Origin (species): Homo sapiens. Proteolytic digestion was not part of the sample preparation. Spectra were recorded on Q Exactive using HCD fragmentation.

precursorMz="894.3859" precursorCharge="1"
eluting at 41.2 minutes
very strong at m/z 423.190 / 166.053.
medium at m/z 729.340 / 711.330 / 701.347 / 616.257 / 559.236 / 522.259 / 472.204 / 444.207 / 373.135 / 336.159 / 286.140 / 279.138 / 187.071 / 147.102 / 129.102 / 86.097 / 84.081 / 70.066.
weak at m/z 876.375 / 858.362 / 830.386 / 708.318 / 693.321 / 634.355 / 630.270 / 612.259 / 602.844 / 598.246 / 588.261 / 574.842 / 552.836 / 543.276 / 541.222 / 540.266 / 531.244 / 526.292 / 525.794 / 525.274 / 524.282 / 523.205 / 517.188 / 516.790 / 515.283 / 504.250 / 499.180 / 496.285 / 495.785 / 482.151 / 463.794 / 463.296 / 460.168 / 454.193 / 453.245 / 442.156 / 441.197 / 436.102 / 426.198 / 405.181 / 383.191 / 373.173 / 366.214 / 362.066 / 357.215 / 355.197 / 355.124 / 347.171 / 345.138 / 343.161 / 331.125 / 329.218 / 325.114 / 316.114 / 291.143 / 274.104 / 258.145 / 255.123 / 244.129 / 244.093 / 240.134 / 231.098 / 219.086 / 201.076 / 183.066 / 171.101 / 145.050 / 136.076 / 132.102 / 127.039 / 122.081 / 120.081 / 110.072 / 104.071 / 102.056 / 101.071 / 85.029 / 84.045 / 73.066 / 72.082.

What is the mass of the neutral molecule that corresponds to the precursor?
Neutral mass: 893.379 Da; formula: (m/z − 1.00728) × 1.

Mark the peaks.
166.053 y1+; 279.138 y2+; 336.159 y3+; 423.190 y4+; 522.259 y5+; 708.318 y7+; 187.071 b2+; 244.093 b3+; 373.135 b4+; 472.204 b5+; 559.236 b6+; 616.257 b7+; 729.340 b8+; 405.181 y4-H2O+; 504.250 y5-H2O+; 355.124 b4-H2O+; 454.193 b5-H2O+; 541.222 b6-H2O+; 598.246 b7-H2O+; 711.330 b8-H2O+; 345.138 a4+; 444.207 a5+; 531.244 a6+; 588.261 a7+; 701.347 a8+; 830.386 p-CH4SO+; 876.375 p-H2O+; 240.134 SGL-H2O internal; 244.129 VSG internal; 258.145 SGL internal; 286.140 GEV internal; 316.114 EGE internal; 357.215 VSGL internal; 373.173 GEVS internal; 72.082 V immonium; 84.045 E-H2O immonium; 86.097 L/I immonium; 102.056 E immonium

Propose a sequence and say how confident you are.
GEGEVSGLM(+15.99)
Estimated confidence: 0.99

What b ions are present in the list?
b2, b3, b4, b5, b6, b7 and b8.

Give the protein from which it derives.
Transcription intermediary factor 1-beta (TRIM28, Q13263), residues 474 to 482.

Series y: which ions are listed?
y1, y2, y3, y4, y5 and y7.